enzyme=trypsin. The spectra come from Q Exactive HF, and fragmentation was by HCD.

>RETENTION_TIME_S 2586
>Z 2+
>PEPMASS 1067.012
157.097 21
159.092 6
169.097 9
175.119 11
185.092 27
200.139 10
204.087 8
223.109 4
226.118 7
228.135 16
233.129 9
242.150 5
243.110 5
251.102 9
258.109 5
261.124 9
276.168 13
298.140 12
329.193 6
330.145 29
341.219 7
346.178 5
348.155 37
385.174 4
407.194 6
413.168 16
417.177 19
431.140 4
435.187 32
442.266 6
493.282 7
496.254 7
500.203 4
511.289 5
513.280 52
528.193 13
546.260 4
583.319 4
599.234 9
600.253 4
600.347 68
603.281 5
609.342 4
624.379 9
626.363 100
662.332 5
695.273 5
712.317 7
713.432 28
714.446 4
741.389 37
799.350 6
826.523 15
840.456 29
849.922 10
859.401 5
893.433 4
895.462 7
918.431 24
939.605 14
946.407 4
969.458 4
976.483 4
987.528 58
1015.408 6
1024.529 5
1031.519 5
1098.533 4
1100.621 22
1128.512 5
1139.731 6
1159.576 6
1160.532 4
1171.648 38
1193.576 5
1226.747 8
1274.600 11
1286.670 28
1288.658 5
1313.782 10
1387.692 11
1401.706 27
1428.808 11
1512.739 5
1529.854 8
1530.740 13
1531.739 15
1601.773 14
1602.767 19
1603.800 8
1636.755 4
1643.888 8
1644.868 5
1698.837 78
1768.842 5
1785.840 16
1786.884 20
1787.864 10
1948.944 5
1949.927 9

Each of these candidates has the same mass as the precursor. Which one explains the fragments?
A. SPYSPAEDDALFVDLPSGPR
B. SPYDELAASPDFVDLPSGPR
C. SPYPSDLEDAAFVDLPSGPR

Choose A, SPYSPAEDDALFVDLPSGPR. Tally of matched b and y ions: 21 for A, 12 for B and 13 for C.

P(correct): 99%
Fragment matches:
175.119 y(1) +R
329.193 y(3) +GP
513.280 y(5) +PS
626.363 y(6) +L
741.389 y(7) +D
840.456 y(8) +V
987.528 y(9) +F
1100.621 y(10) +L
1171.648 y(11) +A
1286.670 y(12) +D
1401.706 y(13) +D
1530.740 y(14) +E
1601.773 y(15) +A
1698.837 y(16) +P
849.922 y(16)^2+
893.433 y(17)^2+ +S
1948.944 y(18) +Y
185.092 b(2) +SP
348.155 b(3) +Y
435.187 b(4) +S
603.281 b(6) +PA
496.254 y(5)-NH3
609.342 y(6)-NH3
1512.739 y(14)-H2O
1768.842 y(17)-NH3
330.145 b(3)-H2O
417.177 b(4)-H2O
1015.408 b(10)-H2O
157.097 a(2)
407.194 a(4)
169.097 int PA
223.109 int YS-CO
233.129 int PY-CO
251.102 int YS
261.124 int PY
298.140 int PAE
385.174 int SPAE
413.168 int PAED
431.140 int AEDD
528.193 int PAEDD
599.234 int PAEDDA
1531.739 y(14) 13C
1602.767 y(15) 13C